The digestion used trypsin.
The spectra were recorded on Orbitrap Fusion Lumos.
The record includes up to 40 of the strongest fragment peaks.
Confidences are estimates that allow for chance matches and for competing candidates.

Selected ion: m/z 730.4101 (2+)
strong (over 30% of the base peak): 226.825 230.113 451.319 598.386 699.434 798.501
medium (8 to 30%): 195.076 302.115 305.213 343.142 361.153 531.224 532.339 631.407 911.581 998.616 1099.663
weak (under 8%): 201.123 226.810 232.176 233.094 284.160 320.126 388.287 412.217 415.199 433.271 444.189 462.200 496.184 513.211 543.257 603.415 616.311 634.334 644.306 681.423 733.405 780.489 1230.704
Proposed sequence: TQMTSIVTFK(+304.21) (99%)
Modified residues: a TMTpro tag on K10; Monoisotopic mass: 1458.8077 Da; Share of listed intensity explained: 78%; Cleavages seen: 8 of 9; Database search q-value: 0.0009; Protein's organism: Bdellovibrio bacteriovorus
Assignments: y3 (699.43), y4 (798.50), b2 (230.11), y2 (598.39), y1 (451.32), b3 (361.15), y6 (998.62), y5 (911.58), y7 (1099.66), b3-H2O (343.14), internal MTS-H2O (302.12), b5-H2O (531.22), tag ion (305.21), b4-H2O (444.19), y8 (1230.70), b4 (462.20), internal MT (233.09), b6-H2O (644.31), y4-H2O (780.49), internal SI (201.12), y3-H2O (681.42), internal MTS (320.13)